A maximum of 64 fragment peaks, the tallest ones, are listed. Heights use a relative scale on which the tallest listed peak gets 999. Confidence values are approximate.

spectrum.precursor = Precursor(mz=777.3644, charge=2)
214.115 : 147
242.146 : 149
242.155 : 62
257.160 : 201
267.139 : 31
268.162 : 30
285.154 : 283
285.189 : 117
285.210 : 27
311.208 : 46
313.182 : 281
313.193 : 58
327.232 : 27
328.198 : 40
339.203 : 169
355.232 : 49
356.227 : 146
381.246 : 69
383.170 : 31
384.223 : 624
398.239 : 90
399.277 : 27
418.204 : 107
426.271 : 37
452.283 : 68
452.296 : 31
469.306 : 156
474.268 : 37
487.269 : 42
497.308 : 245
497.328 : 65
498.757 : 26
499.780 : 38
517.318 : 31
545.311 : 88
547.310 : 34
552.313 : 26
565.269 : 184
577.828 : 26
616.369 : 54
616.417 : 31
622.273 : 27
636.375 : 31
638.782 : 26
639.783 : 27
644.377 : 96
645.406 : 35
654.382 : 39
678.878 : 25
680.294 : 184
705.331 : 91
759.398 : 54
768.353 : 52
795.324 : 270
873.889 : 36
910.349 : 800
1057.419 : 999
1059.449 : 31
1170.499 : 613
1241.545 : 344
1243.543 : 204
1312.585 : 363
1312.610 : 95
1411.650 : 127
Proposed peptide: AAVAALFDDDFQDR [0.99]
Theoretical neutral mass: 1552.7158 Da | Error: -1.0 ppm | Matched intensity: 67% | Backbone bonds with an ion: 10 of 13 | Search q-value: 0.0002
Peak labels:
- 418.204: y3
- 565.269: y4
- 680.294: y5
- 795.324: y6
- 910.349: y7
- 1057.419: y8
- 1170.499: y9
- 1241.545: y10
- 1312.585: y11
- 1411.650: y12
- 242.146: b3
- 313.182: b4
- 384.223: b5
- 497.308: b6
- 644.377: b7
- 759.398: b8
- 285.189: a4
- 356.227: a5
- 768.353: precursor-H2O 2+
- 355.232: VAAL internal

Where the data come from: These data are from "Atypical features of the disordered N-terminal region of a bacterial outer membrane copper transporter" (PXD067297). The sample under study is from Caulobacter vibrioides NA1000. Sample details: strain: NA1000; medium: PYE. Enzyme used for proteolysis: trypsin. The data come from timsTOF Pro.